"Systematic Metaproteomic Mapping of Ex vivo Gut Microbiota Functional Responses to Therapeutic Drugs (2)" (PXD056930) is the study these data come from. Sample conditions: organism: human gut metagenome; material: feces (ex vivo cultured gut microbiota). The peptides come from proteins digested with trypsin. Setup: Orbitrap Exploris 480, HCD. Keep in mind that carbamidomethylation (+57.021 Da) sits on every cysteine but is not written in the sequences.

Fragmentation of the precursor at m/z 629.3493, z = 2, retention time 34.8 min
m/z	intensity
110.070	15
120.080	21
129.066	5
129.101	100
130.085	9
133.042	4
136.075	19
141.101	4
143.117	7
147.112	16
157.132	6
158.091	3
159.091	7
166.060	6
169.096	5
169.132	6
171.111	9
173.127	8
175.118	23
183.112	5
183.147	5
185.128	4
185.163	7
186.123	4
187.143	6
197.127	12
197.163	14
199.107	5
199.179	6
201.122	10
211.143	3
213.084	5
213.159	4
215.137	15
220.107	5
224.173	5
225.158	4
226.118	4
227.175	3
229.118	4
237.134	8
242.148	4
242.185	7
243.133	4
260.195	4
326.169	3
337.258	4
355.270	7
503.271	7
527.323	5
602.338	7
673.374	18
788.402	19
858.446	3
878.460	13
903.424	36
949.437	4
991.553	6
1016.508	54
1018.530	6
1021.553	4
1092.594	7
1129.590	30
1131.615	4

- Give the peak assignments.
  175.118 -> y1 | 503.271 -> y4 | 602.338 -> y5 | 673.374 -> y6 | 788.402 -> y7 | 903.424 -> y8 | 1016.508 -> y9 | 1129.590 -> y10 | 242.185 -> b2 | 355.270 -> b3 | 158.091 -> y1-NH3 | 224.173 -> b2-H2O | 225.158 -> b2-NH3 | 337.258 -> b3-H2O | 242.148 -> internal AVA | 159.091 -> immonium W

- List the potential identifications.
  KLIDDAVAWAR - near certain, 99%